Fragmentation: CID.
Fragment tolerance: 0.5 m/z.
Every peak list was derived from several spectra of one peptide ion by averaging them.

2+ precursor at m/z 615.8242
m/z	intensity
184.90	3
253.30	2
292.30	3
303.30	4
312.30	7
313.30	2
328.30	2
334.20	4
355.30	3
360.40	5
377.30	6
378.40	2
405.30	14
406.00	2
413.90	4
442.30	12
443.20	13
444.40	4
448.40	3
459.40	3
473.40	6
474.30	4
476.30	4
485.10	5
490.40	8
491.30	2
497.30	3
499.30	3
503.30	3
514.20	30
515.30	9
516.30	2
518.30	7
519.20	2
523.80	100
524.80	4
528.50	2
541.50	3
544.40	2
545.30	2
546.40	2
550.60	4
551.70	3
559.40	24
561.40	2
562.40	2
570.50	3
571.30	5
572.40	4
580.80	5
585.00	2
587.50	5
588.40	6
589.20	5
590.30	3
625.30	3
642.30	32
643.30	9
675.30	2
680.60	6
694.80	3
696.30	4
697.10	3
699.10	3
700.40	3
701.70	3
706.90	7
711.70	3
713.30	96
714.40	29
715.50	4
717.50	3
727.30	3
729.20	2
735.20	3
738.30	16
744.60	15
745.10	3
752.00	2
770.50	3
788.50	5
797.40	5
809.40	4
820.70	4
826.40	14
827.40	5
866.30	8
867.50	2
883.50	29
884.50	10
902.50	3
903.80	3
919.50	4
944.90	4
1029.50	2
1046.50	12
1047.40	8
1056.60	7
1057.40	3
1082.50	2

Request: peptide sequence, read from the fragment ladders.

Neutral precursor mass: 1229.634 Da, from m/z 615.8242 at charge 2+.

y ladder, starting at 19.018 for water plus a proton, read from the C-terminus:
y2 312.30: +293.28 = a mass that would fit H + R
y3 443.20: +130.90 = M
y4 514.20: +71.00 = A
y5 642.30: +128.10 = K/Q
y6 713.30: +71.00 = A
y7 826.40: +113.10 = L/I
y8 883.50: +57.10 = G
y9 1046.50: +163.00 = Y
MH+ - last y ion: 184.14 = a mass that would fit A + L/I, or P + S

Beginning at a proton (1.007), read the b ions from the N-terminus:
b? 405.30: +404.29 = unidentified residues
b? 518.30: +113.00 = L/I
b? 788.50: +270.20 = a mass that would fit N + R
b? 919.50: +131.00 = M
b? 1056.60: +137.10 = H
Spacing between the final b ion and MH+ minus water: 156.03 = R

Combined: [184.14 Da]YGLA(K/Q)AMHR. These steps give only the mass of each gap. Leu and Ile weigh the same, so both are written L.

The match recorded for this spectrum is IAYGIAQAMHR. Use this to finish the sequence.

184.14: IA, 184.121 by calculation
The whole peptide comes to 1229.634 Da, against 1229.634 measured.

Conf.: almost certain
Annotated peaks: {"312.30": "y2", "377.30": "a4", "405.30": "b4", "442.30": "y8²⁺", "443.20": "y3", "444.40": "y3 isotope", "514.20": "y4", "515.30": "y4 isotope", "518.30": "b5", "519.20": "b5 isotope", "523.80": "y9²⁺", "559.40": "y10²⁺", "571.30": "b6-H2O", "625.30": "y5-NH3", "642.30": "y5", "643.30": "y5 isotope", "696.30": "y6-NH3", "700.40": "b7-NH3", "713.30": "y6", "714.40": "y6 isotope", "770.50": "b8-H2O", "788.50": "b8", "809.40": "y7-NH3", "826.40": "y7", "827.40": "y7 isotope", "883.50": "y8", "884.50": "y8 isotope", "902.50": "b9-NH3", "919.50": "b9", "1029.50": "y9-NH3", "1046.50": "y9", "1047.40": "y9 isotope", "1056.60": "b10", "1057.40": "b10 isotope"}